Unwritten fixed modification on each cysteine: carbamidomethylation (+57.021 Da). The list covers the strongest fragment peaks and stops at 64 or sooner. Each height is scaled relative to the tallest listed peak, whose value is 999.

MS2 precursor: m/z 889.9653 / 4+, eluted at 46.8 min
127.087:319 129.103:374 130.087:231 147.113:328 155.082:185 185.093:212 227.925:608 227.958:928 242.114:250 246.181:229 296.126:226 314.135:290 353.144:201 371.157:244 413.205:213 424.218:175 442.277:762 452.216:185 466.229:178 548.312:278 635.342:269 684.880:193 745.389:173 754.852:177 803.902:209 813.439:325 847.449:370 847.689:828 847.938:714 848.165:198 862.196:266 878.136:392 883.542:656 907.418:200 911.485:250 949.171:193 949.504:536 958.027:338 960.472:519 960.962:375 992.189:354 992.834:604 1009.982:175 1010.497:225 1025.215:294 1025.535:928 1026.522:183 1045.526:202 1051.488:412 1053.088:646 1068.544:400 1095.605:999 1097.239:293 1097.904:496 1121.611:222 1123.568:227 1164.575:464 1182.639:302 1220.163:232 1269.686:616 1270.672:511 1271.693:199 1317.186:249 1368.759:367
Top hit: IGPSEVENVLM(+15.99)EHPAVAEVAVVSSPDPVRGEVVK isolated at M+1
Chance of being right: 50%
Next best: IGPSEVEN(+0.98)VLM(+15.99)EHPAVAEVAVVSSPDPVRGEVVK [35%]
Organism: Heterocephalus glaber | Observed mass: 3555.832 Da (M+1 peak)
Ions assigned for the first candidate: 129.103 (y1-H2O), 130.087 (y1-NH3), 147.113 (y1), 242.114 (int GPS), 246.181 (y2), 296.126 (int PSE-H2O), 314.135 (int PSE), 371.157 (int GPSE), 413.205 (int PSEV), 442.277 (y8 2+), 466.229 (b5-H2O), 548.312 (y10 2+), 635.342 (y12 2+), 684.880 (y13 2+), 883.542 (y8), 1053.088 (y21 2+), 1095.605 (y10), 1121.611 (y22 2+), 1182.639 (y11), 1269.686 (y12), 1368.759 (y13)

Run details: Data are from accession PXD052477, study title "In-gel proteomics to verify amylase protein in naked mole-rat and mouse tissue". Species in the dataset: Mus musculus and Heterocephalus glaber. The sample: extract: in-gel tryptic digest. Proteolysis was carried out with trypsin. Run on Orbitrap Exploris 480, fragmented with HCD.